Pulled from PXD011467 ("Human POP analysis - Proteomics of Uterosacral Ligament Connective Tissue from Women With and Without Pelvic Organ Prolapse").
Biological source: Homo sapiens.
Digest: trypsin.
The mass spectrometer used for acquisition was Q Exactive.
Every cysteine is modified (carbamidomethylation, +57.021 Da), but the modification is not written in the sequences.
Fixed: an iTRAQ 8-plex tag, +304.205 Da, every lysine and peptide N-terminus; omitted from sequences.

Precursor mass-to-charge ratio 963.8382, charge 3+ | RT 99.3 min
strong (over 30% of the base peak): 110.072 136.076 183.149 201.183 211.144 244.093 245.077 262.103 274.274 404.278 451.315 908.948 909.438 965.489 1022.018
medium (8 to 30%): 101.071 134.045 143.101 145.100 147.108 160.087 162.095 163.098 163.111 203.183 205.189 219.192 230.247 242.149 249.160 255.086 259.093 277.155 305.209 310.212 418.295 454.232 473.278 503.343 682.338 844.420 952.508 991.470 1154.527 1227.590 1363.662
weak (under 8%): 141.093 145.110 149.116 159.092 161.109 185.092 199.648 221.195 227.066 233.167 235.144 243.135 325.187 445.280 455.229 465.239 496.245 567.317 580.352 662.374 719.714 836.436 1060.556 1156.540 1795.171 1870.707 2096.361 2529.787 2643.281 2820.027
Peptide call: VVSMDENFHPLNELIPLVYIQD (confidence 0.90)
Calculated mass: 2888.4937 Da
Share of listed intensity explained: 44%
Cleavages seen: 10 of 21
Protein: Alpha-2-macroglobulin (A2M, P01023)
Residues: 148-169
Organism: Homo sapiens
Neutral mass: 2888.493 Da
Cleavage: one end was not made by the enzyme
Peak annotations:
136.08: Y immonium
244.09: y2-18
965.49: b6
404.28: b1
908.95: b13(2+)
110.07: H immonium
245.08: y2-17
262.10: y2
1022.02: b15(2+)
310.21: internal PLV
1363.66: b9
101.07: Q immonium
454.23: internal PLNE
682.34: b9(2+)
473.28: internal PLVY
844.42: b12(2+)
503.34: b2
134.05: y1
836.44: b5
325.19: internal PLN